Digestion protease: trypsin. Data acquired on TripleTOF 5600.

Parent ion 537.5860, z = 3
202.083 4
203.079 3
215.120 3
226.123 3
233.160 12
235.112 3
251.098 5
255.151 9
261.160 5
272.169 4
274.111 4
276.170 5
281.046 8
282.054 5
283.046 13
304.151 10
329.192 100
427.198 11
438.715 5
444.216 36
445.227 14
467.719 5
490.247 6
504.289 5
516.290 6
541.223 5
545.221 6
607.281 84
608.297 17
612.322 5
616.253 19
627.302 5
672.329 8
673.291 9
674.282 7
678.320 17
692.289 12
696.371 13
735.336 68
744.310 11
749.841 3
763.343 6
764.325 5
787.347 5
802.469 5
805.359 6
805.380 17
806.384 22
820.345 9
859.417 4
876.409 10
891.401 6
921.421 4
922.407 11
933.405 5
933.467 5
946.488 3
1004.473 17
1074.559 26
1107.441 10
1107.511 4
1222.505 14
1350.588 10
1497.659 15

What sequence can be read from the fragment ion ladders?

With m/z 537.5860 and charge 3+, the precursor has a neutral mass of 1609.736 Da.

The y series is read from the C-terminus and starts from water plus a proton (19.018):
y2 272.169: +253.151 = a gap that could be P + R
y3 329.192: +57.023 = G
y4 444.216: +115.024 = D
y5 607.281: +163.065 = Y
y6 678.320: +71.039 = A
y7 735.336: +57.016 = G
y8 806.384: +71.048 = A
y9 921.421: +115.037 = D
y? 1222.505: +301.084 = a gap that this step does not resolve
y? 1350.588: +128.083 = K
y? 1497.659: +147.071 = F
Difference between MH+ and the last y ion: 113.08 = L/I

b ions read from the N-terminal end; the starting point is a proton (1.007):
b2 261.160: +260.153 = a gap that could be F + L/I
b4 504.289: +243.129 = a gap that could be D + K, or R + S
b? 805.380: +301.091 = a gap that could be D + W
b? 876.409: +71.029 = A
b? 1004.473: +128.064 = a gap that could be Q, or A + G

Given the precursor mass, the b ion at 504.289 and the y ion at 1222.505 break bonds that are 115.04 apart: D
Given the precursor mass, the b ion at 504.289 and the y ion at 921.421 break bonds that are 186.04 apart: a gap that this step does not resolve

That gives LFKD<gap 186.04>DAGAYDG<gap 253.151>; these steps do not settle the rest. Any L could be I.

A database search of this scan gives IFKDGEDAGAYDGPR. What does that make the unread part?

Gap 186.04 -> GE (186.064)
Gap 253.151 -> PR (253.154)
The whole peptide comes to 1609.737 Da, against 1609.736 measured.

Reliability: 0.99
Annotated peaks: 261.160 is b2 | 272.169 is y2 | 276.170 is int. FK | 304.151 is y5++ | 329.192 is y3 | 427.198 is y4-NH3 | 438.715 is b8++ | 444.216 is y4 | 504.289 is b4 | 607.281 is y5 | 672.329 is b6-H2O | 678.320 is y6 | 735.336 is y7 | 787.347 is b7-H2O | 805.380 is b7 | 806.384 is y8 | 876.409 is b8 | 921.421 is y9 | 1004.473 is b10 | 1222.505 is y12 | 1350.588 is y13 | 1497.659 is y14